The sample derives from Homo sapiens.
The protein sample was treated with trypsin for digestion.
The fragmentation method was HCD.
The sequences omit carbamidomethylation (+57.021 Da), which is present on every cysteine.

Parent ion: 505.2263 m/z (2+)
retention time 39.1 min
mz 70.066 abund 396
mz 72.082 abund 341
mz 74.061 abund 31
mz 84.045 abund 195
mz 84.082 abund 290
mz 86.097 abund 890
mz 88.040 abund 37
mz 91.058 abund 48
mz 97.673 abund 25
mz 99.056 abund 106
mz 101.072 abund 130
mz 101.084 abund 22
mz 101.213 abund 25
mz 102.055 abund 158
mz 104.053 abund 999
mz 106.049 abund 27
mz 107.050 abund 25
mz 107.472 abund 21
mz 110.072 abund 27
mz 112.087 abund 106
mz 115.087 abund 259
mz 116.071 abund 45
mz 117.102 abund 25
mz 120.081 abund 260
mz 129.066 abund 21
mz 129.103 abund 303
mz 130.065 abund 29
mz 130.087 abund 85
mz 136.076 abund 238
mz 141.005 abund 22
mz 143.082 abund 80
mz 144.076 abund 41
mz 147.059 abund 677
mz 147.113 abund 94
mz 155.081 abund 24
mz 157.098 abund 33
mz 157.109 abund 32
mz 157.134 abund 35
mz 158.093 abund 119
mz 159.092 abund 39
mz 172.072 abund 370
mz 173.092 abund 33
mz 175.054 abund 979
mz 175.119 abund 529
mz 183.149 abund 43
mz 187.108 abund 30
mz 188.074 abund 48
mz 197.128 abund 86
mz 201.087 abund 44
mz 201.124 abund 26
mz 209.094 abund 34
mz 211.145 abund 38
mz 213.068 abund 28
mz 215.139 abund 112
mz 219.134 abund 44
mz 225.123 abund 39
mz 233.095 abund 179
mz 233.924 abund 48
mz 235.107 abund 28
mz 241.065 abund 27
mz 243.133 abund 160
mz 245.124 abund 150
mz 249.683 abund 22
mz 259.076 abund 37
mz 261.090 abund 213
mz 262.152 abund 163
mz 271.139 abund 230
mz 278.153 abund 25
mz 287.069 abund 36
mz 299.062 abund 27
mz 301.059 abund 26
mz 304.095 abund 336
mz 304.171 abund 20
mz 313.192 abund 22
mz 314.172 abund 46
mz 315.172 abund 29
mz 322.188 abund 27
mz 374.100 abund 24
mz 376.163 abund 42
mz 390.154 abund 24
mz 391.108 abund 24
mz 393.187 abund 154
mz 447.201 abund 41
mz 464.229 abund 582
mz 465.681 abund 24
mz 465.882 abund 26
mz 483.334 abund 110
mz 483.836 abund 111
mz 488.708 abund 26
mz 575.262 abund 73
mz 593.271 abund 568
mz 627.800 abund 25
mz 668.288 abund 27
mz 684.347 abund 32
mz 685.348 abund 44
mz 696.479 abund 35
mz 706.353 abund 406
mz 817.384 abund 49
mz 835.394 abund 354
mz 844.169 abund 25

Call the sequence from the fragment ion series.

Precursor m/z = 505.2263, charge = 2+, neutral mass = 1008.438 Da.

The y-ion series, read from the C-terminus, with a start of 19.018 (water plus a proton):
y1 175.119: +156.101 = R
y2 262.152: +87.033 = S
y3 393.187: +131.035 = M
y4 464.229: +71.042 = A
y5 593.271: +129.042 = E
y6 706.353: +113.082 = L/I
y7 835.394: +129.041 = E
End of the y ladder to MH+: 174.05 = perhaps S + S

Stepping through the b ions from the N-terminus, beginning from a proton (1.007):
b? 175.054: +174.047 = perhaps S + S
b? 304.095: +129.041 = E

What the steps support is {174.047}ELEAMSR; they leave the rest open. L stands for leucine or isoleucine, which have the same mass.

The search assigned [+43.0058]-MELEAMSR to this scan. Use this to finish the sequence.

[+43.0058]-M weighs 174.046, for the gap of 174.047.
Peptide mass: 1008.437 Da (calculated).

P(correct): 0.99
Labelled peaks:
175.119 → y1 +R
262.152 → y2 +S
393.187 → y3 +M
464.229 → y4 +A
593.271 → y5 +E
706.353 → y6 +L
835.394 → y7 +E
175.054 → b1 +[+43.0058]-M
304.095 → b2 +E
157.109 → y1-H2O
158.093 → y1-NH3
245.124 → y2-NH3
376.163 → y3-NH3
447.201 → y4-NH3
575.262 → y5-H2O
817.384 → y7-H2O
147.059 → a1
173.092 → int. EA-CO
201.087 → int. EA
215.139 → int. EL-CO
225.123 → int. EL-H2O
243.133 → int. EL
314.172 → int. LEA
84.045 → imm E-H2O
86.097 → imm L/I
102.055 → imm E
104.053 → imm M
112.087 → imm R-NH3